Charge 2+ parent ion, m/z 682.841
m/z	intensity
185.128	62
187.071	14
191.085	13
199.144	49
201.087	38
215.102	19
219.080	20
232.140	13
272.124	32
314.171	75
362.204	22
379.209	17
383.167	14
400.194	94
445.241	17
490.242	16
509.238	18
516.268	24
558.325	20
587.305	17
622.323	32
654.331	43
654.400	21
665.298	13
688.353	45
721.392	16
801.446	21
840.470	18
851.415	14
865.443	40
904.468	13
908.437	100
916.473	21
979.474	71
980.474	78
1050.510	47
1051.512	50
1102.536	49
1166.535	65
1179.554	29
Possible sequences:
1. VVDADGSVLM[Oxidation]SQK, confident
From protein: Isocitrate dehydrogenase [NADP] (icd, Q8KFH5)
Protein positions: 438-450
Species: Chlorobaculum tepidum
Precursor neutral mass: 1363.667 Da
Ions assigned: 199.14 b(2)+ | 314.17 b(3)+ | 362.20 y(3)+ | 445.24 y(4)-CH4SO+ | 509.24 y(4)+ | 558.33 y(5)-CH4SO+ | 622.32 y(5)+ | 721.39 y(6)+ | 801.45 y(8)-CH4SO+ | 865.44 y(8)+ | 916.47 y(9)-CH4SO+ | 980.47 y(9)+ | 1051.51 y(10)+ | 1102.54 y(11)-CH4SO+ | 1166.54 y(11)+
Further peaks fit a co-eluting peptide: LAEAAGYTAHFGR (2+, m/z 682.34): 185.13 b(2)+ | 232.14 y(2)+ | 379.21 y(3)+ | 516.27 y(4)+ | 587.31 y(5)+ | 688.35 y(6)+ | 851.42 y(7)+ | 908.44 y(8)+ | 979.47 y(9)+ | 1050.51 y(10)+ | 1179.55 y(11)+

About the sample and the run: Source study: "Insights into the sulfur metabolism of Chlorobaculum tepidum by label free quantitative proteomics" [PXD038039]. Sampled organism(s): Chlorobaculum tepidum TLS. Experimental condition: material: whole cell lysate; time: 40 hours post incubation. The proteins had been digested by trypsin. The experiment used HCD for fragmentation.